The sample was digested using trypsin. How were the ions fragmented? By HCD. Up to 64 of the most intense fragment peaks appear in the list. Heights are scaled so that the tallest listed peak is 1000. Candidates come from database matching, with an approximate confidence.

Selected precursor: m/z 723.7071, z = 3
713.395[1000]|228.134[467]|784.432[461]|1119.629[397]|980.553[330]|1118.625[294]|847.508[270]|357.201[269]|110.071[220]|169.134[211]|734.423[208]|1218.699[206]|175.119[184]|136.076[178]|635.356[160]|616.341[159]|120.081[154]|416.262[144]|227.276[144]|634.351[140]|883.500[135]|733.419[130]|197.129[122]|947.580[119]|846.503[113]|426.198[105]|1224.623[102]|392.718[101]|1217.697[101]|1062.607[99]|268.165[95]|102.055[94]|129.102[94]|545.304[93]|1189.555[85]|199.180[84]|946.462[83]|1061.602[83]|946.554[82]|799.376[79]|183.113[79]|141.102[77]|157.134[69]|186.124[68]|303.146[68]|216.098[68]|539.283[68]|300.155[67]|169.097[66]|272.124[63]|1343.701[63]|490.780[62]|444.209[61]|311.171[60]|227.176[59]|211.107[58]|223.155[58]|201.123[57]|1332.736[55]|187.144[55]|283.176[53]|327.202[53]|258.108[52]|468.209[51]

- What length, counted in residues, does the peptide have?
  22 amino acid residues.

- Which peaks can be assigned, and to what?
  102.055: imm(E), 175.119: y(1), 216.098: b(3), 258.108: int(AEG), 268.165: int(PVA), 300.155: int(EGI), 311.171: b(4)-H2O, 357.201: y(7) 2+, 392.718: y(8) 2+, 416.262: y(4), 426.198: b(5)-H2O, 444.209: b(5), 490.780: y(10) 2+, 539.283: b(6)-H2O, 545.304: y(5), 616.341: y(6), 713.395: y(7), 784.432: y(8), 883.500: y(9), 980.553: y(10), 1189.555: b(12), 1224.623: y(12)

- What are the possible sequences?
  GGTIDITSSIDEPVAPAEGIAR
Assignment confidence: 99%

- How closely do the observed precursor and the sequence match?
  The expected m/z is 723.7060, making the error +1.6 ppm.

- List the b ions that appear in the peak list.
  b3, b5 and b12.